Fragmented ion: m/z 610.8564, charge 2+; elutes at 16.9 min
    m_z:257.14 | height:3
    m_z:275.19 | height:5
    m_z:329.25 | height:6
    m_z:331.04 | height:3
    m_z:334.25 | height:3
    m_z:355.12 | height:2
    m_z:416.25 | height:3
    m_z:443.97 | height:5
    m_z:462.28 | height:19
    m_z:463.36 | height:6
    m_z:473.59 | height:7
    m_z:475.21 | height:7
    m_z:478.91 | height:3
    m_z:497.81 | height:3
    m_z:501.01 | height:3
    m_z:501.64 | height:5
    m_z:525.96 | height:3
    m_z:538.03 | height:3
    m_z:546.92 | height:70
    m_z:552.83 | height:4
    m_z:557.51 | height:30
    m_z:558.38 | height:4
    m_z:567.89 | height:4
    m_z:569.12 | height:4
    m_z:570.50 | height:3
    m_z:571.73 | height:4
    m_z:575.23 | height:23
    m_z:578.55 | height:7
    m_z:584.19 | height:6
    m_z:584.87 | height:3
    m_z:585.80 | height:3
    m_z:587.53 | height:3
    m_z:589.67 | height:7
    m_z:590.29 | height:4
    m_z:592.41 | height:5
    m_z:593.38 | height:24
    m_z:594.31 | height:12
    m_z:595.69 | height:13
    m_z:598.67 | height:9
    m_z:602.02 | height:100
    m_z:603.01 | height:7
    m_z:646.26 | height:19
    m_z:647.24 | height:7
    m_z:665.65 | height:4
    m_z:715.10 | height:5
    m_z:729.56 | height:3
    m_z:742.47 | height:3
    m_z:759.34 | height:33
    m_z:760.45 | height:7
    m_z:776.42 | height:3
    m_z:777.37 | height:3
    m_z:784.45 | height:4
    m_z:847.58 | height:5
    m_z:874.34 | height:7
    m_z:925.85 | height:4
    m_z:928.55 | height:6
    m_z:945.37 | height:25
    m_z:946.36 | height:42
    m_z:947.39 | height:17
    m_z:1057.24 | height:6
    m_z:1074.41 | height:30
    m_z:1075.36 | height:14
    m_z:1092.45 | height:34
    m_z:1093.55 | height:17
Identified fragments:
257.14: y2-H2O
275.19: y2
462.28: b4
463.36: b4 13C
475.21: y4
546.92: y10 2+
575.23: b5
602.02: precursor-H2O 2+
646.26: y6
647.24: y6 13C
759.34: y7
760.45: y7 13C
874.34: y8
945.37: y9
946.36: b9
947.39: b9 13C
1074.41: b10
1075.36: b10 13C
1092.45: y10
1093.55: y10 13C
Top candidate: KFADIGNTVKK
Reliability: confident, 99%
Formula: C55H93N15O16; Theoretical neutral mass: 1219.6925 Da; Precursor mass error: +4.7 ppm; Intensity explained: 66%; Protein's organism: Homo sapiens

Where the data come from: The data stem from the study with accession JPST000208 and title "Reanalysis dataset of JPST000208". The sample material stems from Homo sapiens. SILAC-labelled cell lysates (SW480 light, SW620 heavy) mixed, digested, separated by strong cation exchange fractionation followed by reversed-phase nanoLC-MS/MS with CID on an LTQ Orbitrap Velos. Experimental condition: material: cultured cells; health: colorectal cancer; mixed cell lines: SW480 (non-metastatic) and SW620 (metastatic). The digesting enzyme was trypsin. Instrument: LTQ Orbitrap Velos. Fragment m/z values are accurate only to about 0.5.